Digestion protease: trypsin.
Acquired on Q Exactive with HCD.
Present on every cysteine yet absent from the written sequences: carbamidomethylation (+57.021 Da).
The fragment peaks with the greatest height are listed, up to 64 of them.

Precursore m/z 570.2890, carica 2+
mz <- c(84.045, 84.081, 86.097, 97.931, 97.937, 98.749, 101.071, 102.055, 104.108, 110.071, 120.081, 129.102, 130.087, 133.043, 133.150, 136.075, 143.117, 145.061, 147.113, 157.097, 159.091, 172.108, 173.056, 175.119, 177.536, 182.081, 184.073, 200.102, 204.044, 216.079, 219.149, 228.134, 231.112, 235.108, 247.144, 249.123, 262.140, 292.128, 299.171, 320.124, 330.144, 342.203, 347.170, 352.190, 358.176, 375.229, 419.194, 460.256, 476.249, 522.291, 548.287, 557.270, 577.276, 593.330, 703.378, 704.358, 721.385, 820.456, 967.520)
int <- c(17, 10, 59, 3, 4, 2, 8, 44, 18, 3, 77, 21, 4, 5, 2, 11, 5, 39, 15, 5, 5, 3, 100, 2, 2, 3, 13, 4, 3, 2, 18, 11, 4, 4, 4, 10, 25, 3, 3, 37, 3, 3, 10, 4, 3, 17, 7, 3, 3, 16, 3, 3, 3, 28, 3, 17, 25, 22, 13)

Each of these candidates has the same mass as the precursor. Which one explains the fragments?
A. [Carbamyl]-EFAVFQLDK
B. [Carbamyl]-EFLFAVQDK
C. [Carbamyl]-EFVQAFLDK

C, peptide [Carbamyl]-EFVQAFLDK.

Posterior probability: 90%
Explained peaks: {"147.113": "y1", "262.140": "y2", "522.291": "y4", "593.330": "y5", "721.385": "y6", "820.456": "y7", "967.520": "y8", "173.056": "b1", "320.124": "b2", "419.194": "b3", "129.102": "y1-H2O", "130.087": "y1-NH3", "703.378": "y6-H2O", "704.358": "y6-NH3", "352.190": "y6-H2O²⁺", "145.061": "a1", "292.128": "a2", "172.108": "internal QA-CO", "200.102": "internal QA", "219.149": "internal FV-CO", "228.134": "internal VQ", "247.144": "internal FV", "299.171": "internal VQA", "347.170": "internal QAF", "460.256": "internal QAFL", "84.045": "imm E-H2O", "84.081": "imm K-NH3", "86.097": "imm L/I", "101.071": "imm Q", "102.055": "imm E", "120.081": "imm F"}